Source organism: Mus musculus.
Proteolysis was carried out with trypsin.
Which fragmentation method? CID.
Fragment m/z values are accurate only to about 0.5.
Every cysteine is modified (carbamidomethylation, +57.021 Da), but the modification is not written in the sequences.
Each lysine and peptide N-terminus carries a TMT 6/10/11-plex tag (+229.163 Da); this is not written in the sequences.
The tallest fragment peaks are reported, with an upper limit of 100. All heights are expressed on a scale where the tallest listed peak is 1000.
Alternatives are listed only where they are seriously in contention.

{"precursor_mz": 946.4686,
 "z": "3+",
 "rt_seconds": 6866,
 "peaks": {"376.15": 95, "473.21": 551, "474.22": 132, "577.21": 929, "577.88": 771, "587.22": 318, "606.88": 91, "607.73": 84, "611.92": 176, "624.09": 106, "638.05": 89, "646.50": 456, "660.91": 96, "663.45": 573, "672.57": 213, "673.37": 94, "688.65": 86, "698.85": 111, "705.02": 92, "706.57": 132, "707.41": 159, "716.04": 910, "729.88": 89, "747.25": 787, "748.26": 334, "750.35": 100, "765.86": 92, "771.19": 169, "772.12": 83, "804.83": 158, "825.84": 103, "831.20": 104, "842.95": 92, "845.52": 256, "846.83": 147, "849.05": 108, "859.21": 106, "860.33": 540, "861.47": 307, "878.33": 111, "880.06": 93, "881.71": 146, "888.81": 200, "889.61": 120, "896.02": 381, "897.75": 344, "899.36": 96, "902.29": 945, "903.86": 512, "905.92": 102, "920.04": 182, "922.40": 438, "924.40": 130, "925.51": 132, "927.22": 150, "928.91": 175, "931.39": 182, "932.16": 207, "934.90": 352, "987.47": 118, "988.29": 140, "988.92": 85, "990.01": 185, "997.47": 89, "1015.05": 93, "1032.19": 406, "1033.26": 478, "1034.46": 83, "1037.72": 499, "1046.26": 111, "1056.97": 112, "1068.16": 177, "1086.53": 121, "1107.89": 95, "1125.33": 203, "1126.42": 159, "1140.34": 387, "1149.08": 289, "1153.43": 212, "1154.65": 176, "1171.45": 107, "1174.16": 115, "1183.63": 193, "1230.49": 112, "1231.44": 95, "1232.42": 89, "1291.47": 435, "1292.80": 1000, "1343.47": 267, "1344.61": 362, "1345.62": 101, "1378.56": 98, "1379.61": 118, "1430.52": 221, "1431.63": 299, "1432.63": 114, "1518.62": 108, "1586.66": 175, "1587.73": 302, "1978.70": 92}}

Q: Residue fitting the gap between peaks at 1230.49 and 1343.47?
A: The gap comes to 112.98. The residue that fits is leucine or isoleucine (L/I), residue mass 113.08.

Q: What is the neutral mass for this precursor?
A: 2836.384 Da, i.e. (m/z − 1.00728) × 3.

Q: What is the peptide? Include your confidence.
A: SSGYFSSSPTLSSS(ph)PPVLCNPK
Probability: 0.85
Not ruled out: SSGYFSSSPTLSS(ph)SPPVLCNPK - 0.10
The fragments leave the site open.

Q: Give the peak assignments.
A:
y1: 376.15
y2: 473.21
y2 M+1: 474.22
y8^2: 577.21
y3: 587.22
y9-98^2: 611.92
b4: 624.09
y9^2: 660.91
b11-18^2: 663.45
y11-98^2: 698.85
b12^2: 716.04
y4: 747.25
y4 M+1: 748.26
b13-18^2: 750.35
b5: 771.19
b5 M+1: 772.12
y12^2: 804.83
b14^2: 842.95
y5: 860.33
y5 M+1: 861.47
y14^2: 903.86
b7-18: 927.22
y18^2: 1107.89
y8: 1153.43
b10: 1230.49
b11: 1343.47
b12: 1430.52
b14-98: 1586.66

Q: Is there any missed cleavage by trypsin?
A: Zero missed sites.

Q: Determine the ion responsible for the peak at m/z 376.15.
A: mz=376.15; ion=y1; description=the last residue (K), charge 1+

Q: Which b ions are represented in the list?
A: b4, b5, b10, b11, b12 and b14.